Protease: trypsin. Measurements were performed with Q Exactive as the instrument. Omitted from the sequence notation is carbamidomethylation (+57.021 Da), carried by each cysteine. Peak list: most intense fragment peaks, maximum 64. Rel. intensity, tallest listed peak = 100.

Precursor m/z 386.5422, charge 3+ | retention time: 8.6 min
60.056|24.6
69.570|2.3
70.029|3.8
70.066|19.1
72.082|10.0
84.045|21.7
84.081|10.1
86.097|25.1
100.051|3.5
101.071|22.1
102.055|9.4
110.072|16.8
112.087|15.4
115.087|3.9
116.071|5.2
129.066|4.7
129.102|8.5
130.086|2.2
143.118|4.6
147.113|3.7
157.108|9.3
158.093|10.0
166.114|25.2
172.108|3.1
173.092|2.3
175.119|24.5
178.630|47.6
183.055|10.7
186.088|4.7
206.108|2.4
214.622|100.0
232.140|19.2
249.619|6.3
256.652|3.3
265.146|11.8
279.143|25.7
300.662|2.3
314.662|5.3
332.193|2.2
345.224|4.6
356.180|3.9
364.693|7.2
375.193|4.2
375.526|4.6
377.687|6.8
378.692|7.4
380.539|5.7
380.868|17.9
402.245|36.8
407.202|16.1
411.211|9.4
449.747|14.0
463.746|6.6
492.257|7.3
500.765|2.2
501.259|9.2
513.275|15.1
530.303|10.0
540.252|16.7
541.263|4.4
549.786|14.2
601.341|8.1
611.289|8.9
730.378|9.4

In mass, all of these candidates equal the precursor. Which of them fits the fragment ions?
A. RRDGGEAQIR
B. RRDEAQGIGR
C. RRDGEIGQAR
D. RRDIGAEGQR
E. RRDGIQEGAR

Candidate B.

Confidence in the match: near certain
Fragment assignments: 84.045 = imm E-H2O | 86.097 = imm L/I | 101.071 = imm Q | 102.055 = imm E | 112.087 = imm R-NH3 | 157.108 = b2^2 | 158.093 = y1-NH3 | 175.119 = y1 | 186.088 = internal-QG | 206.108 = b3-NH3^2 | 214.622 = b3^2 | 232.140 = y2 | 279.143 = b4^2 | 314.662 = b5^2 | 345.224 = y3 | 378.692 = b6^2 | 380.539 = precursor-H2O^3 | 380.868 = precursor-NH3^3 | 402.245 = y4 | 407.202 = b7^2 | 411.211 = b3-NH3 | 463.746 = b8^2 | 492.257 = b9^2 | 501.259 = y9^2 | 513.275 = y5-NH3 | 530.303 = y5 | 540.252 = b4-NH3 | 601.341 = y6 | 611.289 = b5-NH3 | 730.378 = y7